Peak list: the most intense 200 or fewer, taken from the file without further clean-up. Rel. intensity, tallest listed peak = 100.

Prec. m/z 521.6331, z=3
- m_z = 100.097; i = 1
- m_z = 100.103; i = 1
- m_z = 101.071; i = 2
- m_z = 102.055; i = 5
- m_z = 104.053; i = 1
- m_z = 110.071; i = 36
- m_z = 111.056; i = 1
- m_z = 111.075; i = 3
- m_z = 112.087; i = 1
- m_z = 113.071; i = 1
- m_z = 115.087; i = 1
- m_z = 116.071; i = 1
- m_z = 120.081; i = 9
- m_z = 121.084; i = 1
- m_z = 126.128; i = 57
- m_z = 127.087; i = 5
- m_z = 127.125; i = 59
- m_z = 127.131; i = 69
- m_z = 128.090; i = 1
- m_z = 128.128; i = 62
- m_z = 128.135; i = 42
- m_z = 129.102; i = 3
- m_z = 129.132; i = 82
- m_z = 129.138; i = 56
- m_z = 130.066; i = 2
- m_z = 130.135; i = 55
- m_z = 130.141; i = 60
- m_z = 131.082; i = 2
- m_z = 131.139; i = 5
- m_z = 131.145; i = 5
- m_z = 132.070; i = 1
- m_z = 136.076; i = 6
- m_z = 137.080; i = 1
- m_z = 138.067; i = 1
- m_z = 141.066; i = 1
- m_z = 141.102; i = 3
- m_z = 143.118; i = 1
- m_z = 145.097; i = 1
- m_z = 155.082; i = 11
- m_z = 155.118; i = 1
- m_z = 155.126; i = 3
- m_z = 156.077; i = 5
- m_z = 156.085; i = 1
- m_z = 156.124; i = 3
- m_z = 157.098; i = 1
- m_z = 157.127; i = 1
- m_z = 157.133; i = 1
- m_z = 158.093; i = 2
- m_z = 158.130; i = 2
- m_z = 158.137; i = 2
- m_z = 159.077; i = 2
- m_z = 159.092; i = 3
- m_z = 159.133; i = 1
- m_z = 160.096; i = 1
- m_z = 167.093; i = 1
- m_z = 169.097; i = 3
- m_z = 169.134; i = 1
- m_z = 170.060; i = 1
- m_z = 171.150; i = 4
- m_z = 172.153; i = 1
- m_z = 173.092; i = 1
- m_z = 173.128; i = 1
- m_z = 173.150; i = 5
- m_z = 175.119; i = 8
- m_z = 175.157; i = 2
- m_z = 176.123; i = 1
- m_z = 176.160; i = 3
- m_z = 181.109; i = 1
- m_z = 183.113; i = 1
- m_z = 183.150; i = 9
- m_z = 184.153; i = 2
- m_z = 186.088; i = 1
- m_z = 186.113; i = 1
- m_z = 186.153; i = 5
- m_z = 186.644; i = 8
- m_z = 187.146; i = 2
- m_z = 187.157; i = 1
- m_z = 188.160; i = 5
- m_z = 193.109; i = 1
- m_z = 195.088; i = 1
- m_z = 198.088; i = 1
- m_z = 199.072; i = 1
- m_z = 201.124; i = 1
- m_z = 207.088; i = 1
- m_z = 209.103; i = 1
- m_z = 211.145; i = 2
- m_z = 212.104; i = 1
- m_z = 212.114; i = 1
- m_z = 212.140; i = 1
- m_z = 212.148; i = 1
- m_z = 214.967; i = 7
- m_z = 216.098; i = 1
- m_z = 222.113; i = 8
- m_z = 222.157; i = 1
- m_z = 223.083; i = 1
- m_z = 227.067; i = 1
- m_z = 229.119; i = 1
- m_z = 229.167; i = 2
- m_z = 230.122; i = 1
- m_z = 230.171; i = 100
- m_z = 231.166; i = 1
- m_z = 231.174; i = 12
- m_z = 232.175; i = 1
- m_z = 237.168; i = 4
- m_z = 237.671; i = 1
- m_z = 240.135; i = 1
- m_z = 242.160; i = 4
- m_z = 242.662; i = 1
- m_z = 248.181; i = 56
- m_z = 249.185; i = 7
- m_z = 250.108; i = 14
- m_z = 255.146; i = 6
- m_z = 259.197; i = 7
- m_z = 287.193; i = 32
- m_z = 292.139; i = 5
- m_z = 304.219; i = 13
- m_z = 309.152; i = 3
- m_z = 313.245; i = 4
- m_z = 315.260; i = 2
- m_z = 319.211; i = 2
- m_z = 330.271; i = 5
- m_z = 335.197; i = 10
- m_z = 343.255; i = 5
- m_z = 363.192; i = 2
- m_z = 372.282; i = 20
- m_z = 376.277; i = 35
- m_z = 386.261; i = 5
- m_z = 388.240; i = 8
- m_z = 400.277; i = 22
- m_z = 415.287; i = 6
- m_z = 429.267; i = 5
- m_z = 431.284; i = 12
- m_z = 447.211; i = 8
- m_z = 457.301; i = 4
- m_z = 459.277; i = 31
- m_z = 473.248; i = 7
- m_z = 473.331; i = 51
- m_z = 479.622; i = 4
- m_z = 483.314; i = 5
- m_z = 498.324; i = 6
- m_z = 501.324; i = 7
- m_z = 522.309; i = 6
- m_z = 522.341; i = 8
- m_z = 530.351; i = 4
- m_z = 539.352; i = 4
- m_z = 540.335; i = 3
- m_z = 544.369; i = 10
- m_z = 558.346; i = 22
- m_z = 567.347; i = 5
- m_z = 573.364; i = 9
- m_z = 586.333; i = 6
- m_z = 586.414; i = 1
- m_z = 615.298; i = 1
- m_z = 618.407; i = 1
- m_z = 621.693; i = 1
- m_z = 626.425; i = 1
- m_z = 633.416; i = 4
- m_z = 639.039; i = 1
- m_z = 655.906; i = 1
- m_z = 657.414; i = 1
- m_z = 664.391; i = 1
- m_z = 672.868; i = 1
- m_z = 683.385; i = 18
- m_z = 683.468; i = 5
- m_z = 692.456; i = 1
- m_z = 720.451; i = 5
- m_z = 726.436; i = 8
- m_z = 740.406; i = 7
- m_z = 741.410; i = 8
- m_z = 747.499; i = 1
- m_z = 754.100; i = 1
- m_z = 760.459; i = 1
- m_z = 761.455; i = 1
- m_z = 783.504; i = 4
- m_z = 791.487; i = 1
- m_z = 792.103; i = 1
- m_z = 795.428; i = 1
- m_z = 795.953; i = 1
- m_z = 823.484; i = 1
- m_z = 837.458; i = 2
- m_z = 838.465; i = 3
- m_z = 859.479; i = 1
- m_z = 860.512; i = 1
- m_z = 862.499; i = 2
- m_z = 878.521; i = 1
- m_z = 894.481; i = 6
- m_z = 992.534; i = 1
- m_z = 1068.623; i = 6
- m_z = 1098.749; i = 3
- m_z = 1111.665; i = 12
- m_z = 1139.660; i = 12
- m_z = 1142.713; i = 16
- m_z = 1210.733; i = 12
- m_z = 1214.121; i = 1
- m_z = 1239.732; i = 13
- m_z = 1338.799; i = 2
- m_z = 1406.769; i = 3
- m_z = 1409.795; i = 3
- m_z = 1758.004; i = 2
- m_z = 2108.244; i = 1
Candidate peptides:
- [+229.1629]-TGALPGPGPLSNPR [90%]
Modified residues: a TMT 6/10/11-plex tag on the N-terminus; Theoretical neutral mass: 1561.8779 Da; Precursor mass error: -0.3 ppm; Cleavages seen: 9 of 13; From protein: Decreased expression in renal and prostate cancer protein (DERPC, P0CG12); Protein's organism: Homo sapiens; Measured neutral mass: 1561.877 Da; Residues the ladder does not order: T1-G2, L4-P5, S11-P13
Ions assigned:
230.17 → intact tag
129.13 → reporter ion
127.13 → reporter ion
128.13 → reporter ion
130.14 → reporter ion
127.13 → reporter ion
126.13 → reporter ion
129.14 → reporter ion
130.14 → reporter ion
128.14 → reporter ion
459.28 → b3
683.39 → y6
231.17 → intact tag 13C
431.28 → a3
726.44 → b6
175.12 → y1
388.24 → b2
473.25 → y4
740.41 → y7
894.48 → y9
586.33 → y5
255.15 → y2-NH3
131.14 → reporter ion
131.15 → reporter ion
862.50 → b8-H2O
837.46 → y8
158.09 → y1-NH3
112.09 → immonium R-NH3
232.18 → intact tag 13C2
823.48 → b7
176.12 → y1 13C

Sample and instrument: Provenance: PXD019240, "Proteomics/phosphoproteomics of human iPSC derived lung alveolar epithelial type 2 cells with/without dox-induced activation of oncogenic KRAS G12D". Organism(s): Homo sapiens. Experimental condition: strain: iPSC line with NKX2-1 GFP and SFTPC tdTomato reporters; material: iPSC-derived alveolar epithelial type 2 cells; genotype: doxycycline-inducible KRAS G12D in AAVS1; extract: whole proteome; tmt mix: doxycycline vs vehicle. Proteolysis: trypsin. Acquisition was done on Q Exactive HF-X. The software merged each recognised isotope cluster into one peak at charge 1.